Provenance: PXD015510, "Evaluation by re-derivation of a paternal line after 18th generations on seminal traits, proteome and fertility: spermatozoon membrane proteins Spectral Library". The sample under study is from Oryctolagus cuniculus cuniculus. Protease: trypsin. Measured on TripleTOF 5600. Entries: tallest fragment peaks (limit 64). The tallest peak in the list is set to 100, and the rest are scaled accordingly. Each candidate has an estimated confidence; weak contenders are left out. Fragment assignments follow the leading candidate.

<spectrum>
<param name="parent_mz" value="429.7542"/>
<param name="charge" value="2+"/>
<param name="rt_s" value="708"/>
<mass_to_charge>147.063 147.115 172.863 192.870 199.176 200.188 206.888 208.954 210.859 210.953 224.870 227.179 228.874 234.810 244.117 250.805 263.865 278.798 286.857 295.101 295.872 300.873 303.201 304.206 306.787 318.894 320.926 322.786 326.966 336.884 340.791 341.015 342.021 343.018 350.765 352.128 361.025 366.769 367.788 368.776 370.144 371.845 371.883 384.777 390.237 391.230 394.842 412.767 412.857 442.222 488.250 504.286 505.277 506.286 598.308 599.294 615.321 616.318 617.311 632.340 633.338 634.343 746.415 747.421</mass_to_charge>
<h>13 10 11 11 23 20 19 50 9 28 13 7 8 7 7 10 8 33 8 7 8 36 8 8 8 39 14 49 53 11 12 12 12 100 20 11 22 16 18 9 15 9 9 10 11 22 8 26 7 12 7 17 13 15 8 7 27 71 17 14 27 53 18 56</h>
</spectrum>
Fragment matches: 615.321 is y6-NH3+, 504.286 is y5+, 632.340 is y6+, 390.237 is y4+, 147.115 is y1+, 303.201 is y3+, 227.179 is b2+
Top candidate: ILQNSGVK
P(correct): 0.90
Competing matches: none close
Monoisotopic mass: 857.4971 Da | Error: -3.7 ppm | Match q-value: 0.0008 | Observed mass: 857.494 Da | Order not fixed by the main ion series: G6-V7